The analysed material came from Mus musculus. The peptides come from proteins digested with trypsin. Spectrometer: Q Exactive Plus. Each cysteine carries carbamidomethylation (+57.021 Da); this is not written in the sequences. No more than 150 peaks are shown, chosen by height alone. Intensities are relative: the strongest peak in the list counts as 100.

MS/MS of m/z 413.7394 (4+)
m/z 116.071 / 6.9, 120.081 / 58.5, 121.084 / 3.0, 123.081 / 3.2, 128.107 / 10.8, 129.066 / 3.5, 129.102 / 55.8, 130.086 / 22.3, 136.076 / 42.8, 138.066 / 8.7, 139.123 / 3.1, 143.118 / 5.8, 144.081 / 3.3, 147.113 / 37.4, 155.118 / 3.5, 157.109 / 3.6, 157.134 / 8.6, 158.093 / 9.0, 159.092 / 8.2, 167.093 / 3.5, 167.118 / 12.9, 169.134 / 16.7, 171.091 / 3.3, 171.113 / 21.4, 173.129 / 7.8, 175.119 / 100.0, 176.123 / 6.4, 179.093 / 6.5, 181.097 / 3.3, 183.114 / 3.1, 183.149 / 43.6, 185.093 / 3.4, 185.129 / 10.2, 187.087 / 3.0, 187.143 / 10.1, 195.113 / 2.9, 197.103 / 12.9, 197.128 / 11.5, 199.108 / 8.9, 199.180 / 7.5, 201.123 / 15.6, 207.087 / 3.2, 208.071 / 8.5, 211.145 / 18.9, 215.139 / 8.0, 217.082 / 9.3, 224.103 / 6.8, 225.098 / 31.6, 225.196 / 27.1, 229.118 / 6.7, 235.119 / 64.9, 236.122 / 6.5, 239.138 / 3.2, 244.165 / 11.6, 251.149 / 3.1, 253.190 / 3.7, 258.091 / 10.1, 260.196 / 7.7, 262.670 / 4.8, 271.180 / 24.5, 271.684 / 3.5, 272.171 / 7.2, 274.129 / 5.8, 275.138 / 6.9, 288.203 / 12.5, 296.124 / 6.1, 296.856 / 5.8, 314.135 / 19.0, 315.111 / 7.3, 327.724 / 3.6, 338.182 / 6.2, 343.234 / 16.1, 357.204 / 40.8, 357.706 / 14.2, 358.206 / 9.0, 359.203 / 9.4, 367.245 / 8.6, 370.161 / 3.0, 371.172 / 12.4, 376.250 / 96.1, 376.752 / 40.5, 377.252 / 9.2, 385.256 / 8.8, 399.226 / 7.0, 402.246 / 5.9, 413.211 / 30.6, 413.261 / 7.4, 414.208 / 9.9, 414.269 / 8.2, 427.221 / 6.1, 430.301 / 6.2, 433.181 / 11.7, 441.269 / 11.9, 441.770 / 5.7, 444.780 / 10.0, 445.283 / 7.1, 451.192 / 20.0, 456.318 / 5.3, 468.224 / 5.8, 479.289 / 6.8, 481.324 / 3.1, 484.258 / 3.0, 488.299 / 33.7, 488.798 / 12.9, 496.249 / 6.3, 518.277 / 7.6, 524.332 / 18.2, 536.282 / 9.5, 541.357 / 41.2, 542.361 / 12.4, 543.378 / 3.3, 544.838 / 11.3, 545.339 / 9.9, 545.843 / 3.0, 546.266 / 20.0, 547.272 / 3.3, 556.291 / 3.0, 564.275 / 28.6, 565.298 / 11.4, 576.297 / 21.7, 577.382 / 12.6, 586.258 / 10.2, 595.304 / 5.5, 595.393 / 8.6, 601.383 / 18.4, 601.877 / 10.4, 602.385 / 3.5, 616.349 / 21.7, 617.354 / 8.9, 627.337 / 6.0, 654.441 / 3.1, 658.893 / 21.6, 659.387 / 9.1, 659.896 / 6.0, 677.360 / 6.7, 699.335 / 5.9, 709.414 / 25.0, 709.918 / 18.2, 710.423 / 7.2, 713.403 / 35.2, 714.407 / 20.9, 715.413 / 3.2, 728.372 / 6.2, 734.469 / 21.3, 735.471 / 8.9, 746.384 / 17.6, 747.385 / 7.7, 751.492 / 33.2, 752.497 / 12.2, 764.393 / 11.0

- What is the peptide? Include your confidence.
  {"HPTDLLSHPLPLRR": "99%"}

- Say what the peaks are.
  175.119 -> y1; 541.357 -> y4; 271.180 -> y4²⁺; 654.441 -> y5; 327.724 -> y5²⁺; 751.492 -> y6; 376.250 -> y6²⁺; 444.780 -> y7²⁺; 296.856 -> y7³⁺; 488.299 -> y8²⁺; 544.838 -> y9²⁺; 601.383 -> y10²⁺; 658.893 -> y11²⁺; 709.414 -> y12²⁺; 235.119 -> b2; 451.192 -> b4; 564.275 -> b5; 677.360 -> b6; 764.393 -> b7; 157.109 -> y1-H2O; 158.093 -> y1-NH3; 524.332 -> y4-NH3; 262.670 -> y4-NH3²⁺; 734.469 -> y6-NH3; 479.289 -> y8-H2O²⁺; 433.181 -> b4-H2O; 546.266 -> b5-H2O; 746.384 -> b7-H2O; 536.282 -> a5; 296.124 -> internal PTD-H2O; 314.135 -> internal PTD; 338.182 -> internal LSH; 367.245 -> internal PLR; 427.221 -> internal PTDL; 577.382 -> internal PLPLR; 627.337 -> internal PTDLLS; 176.123 -> y1 13C; 236.122 -> b2 13C; 271.684 -> y4²⁺ 13C; 376.752 -> y6²⁺ 13C; 377.252 -> y6²⁺ 13C2; 445.283 -> y7²⁺ 13C; 488.798 -> y8²⁺ 13C; 542.361 -> y4 13C; 545.339 -> y9²⁺ 13C; 545.843 -> y9²⁺ 13C2; 547.272 -> b5-H2O 13C; 709.918 -> y12²⁺ 13C; 710.423 -> y12²⁺ 13C2; 735.471 -> y6-NH3 13C; 747.385 -> b7-H2O 13C; 752.497 -> y6 13C

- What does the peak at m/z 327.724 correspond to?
  At m/z 327.724 the ion is y5²⁺, which denotes the last 5 residues (LPLRR), charge 2+.

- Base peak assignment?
  The m/z 175.119 peak is y1, meaning the last residue (R), charge 1+.